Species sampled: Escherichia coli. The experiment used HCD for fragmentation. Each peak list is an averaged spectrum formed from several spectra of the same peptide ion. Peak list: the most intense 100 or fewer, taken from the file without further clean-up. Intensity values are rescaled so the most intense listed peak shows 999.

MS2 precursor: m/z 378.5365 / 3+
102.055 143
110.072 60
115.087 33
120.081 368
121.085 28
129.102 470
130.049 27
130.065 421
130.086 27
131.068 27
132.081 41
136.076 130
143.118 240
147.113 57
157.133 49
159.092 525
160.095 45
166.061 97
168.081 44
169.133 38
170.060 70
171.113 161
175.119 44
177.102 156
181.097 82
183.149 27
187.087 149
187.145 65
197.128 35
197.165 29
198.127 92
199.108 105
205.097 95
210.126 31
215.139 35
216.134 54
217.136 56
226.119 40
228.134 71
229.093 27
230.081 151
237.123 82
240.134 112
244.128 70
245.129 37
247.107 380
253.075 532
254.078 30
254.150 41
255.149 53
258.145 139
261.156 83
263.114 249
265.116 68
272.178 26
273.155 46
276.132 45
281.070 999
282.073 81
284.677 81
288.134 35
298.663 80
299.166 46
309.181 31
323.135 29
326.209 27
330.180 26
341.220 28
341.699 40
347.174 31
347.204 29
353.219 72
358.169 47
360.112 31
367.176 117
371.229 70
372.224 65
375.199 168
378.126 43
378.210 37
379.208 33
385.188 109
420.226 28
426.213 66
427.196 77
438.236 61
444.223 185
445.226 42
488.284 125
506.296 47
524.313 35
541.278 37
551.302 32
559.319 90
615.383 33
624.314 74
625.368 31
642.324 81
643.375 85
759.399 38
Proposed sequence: AVGFAEALNNK
Certainty: near certain
Peak assignments:
| m/z | ion |
|---|---|
| 147.113 | y1 |
| 261.156 | y2 |
| 488.284 | y4 |
| 559.319 | y5 |
| 171.113 | b2 |
| 228.134 | b3 |
| 375.199 | b4 |
| 759.399 | b8 |
| 129.102 | y1-H2O |
| 130.086 | y1-NH3 |
| 244.128 | y2-NH3 |
| 358.169 | y3-NH3 |
| 210.126 | b3-H2O |
| 143.118 | a2 |
| 347.204 | a4 |
| 102.055 | imm E |
| 120.081 | imm F |
| 121.085 | imm F 13C |